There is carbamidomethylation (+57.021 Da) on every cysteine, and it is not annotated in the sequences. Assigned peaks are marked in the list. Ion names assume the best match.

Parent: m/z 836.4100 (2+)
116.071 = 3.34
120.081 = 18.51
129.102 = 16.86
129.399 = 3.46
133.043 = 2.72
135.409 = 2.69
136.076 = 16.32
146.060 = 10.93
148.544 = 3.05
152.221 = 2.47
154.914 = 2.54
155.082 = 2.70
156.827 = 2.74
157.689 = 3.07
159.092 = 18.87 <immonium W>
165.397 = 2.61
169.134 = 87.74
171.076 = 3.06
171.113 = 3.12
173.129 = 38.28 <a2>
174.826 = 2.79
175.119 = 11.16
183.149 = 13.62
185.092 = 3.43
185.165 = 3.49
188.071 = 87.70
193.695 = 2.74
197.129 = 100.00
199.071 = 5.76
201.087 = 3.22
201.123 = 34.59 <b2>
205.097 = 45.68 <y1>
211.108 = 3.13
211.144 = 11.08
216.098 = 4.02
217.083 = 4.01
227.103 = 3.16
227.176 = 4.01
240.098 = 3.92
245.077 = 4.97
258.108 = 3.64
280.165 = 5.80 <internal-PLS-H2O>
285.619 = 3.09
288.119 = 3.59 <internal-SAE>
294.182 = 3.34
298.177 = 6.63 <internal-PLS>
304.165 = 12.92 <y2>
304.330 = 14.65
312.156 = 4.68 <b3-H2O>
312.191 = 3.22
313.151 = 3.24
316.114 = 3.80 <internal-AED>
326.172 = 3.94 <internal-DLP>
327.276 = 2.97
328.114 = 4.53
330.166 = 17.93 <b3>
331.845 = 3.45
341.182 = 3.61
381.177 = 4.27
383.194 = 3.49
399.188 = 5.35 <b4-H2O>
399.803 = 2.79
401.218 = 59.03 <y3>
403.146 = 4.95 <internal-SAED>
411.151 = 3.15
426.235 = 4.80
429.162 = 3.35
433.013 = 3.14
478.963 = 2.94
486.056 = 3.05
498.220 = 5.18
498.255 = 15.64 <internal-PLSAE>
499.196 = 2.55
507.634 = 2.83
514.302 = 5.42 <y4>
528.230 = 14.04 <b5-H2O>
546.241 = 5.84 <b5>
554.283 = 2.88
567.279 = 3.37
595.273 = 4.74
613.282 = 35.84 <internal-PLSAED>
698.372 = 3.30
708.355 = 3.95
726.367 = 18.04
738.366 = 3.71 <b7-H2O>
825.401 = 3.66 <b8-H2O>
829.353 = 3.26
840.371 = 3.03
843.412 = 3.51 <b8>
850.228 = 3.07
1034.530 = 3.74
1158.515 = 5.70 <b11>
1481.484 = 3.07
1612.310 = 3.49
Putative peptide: TVESEPLSAEDLPVW
Posterior probability: 0.99
Molecular formula: C75H114N16O27
Monoisotopic mass: 1670.8039 Da
Backbone bonds with an ion: 8 of 14
Termini: one end was not made by the enzyme
Stretches of unproven order: T1-V2, S4-E5, P6-S8, A9-D11

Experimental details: The digestion used trypsin. Instrument of acquisition: Q Exactive.